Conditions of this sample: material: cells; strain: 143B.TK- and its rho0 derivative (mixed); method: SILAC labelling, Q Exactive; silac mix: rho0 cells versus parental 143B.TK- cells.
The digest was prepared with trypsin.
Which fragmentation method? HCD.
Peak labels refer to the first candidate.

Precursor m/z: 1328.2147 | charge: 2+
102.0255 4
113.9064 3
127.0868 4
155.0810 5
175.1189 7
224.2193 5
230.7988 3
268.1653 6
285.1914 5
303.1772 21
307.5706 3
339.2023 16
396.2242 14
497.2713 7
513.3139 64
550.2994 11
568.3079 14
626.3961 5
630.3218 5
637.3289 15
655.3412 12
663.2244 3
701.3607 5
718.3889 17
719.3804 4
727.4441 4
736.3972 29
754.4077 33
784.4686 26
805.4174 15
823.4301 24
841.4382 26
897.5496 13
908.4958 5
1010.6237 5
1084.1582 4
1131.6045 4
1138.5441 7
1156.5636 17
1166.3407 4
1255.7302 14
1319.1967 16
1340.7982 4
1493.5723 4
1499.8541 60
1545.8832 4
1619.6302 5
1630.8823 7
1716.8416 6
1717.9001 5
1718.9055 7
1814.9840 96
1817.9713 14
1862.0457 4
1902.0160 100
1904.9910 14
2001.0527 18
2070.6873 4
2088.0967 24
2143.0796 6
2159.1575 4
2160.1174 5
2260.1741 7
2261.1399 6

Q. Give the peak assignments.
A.
a2 127.0868
b2 155.0810
y1 175.1189
b3 268.1653
y3 303.1772
int(PLQ) 339.2023
b4 396.2242
b5 497.2713
y5 513.3139
b6-H2O 550.2994
b6 568.3079
y6 626.3961
b7-H2O 637.3289
b7 655.3412
y7 727.4441
b8-H2O 736.3972
b8 754.4077
y8 784.4686
b9-H2O 823.4301
b9 841.4382
y9 897.5496
y10 1010.6237
b12-H2O 1138.5441
b12 1156.5636
y13 1255.7302
prec-H2O++ 1319.1967
y15 1499.8541
y16 1630.8823
y18 1814.9840
y19 1902.0160
y20 2001.0527
y21 2088.0967
b22 2143.0796
y22 2159.1575
y23 2260.1741

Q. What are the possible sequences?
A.
1) GPLQTASVSPSMPFSASLLGTLPIGAR (99%)